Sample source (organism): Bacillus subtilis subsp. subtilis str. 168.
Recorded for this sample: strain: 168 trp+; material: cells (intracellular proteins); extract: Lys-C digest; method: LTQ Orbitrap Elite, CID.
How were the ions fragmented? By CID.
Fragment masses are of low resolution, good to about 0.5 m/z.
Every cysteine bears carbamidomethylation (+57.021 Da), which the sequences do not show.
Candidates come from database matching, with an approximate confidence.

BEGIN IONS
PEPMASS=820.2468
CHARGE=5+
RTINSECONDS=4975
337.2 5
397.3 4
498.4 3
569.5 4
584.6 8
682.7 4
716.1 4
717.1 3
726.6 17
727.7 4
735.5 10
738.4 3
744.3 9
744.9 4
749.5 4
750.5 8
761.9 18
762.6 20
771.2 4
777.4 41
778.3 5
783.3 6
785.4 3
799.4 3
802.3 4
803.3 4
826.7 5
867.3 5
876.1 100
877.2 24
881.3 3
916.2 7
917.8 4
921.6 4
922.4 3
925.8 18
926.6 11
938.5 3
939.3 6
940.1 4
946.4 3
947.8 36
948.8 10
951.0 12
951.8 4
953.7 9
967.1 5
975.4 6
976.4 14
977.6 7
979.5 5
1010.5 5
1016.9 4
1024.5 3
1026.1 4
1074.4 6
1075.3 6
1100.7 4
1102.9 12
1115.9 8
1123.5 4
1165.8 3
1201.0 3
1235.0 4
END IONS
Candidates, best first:
#1 ALIVTADANEAVALSARNIPGVTVVEAN[Deamidated]GINVLDVVNHEK (65%)
#2 ALIVTADANEAVALSARNIPGVTVVEANGIN[Deamidated]VLDVVNHEK (10%)
#3 ALIVTADANEAVALSARNIPGVTVVEANGINVLDVVN[Deamidated]HEK (5%)
#4 ALIVTADANEAVALSARNIPGVTVVEANGINVLDVVNHEK selected as M+1 (5%)
#5 other (15%)
Taxon: Bacillus subtilis
Peak labels under the best match: b4 397.3; b5 498.4; b6 569.5; y13^2 726.6; y21^3 735.5; y14^2 761.9; y16^2 876.1; y17^2 925.8; b19^2 947.8; y27^3 or y8 953.7; y18^2 976.4; b21^2 1024.5; y21^2 1102.9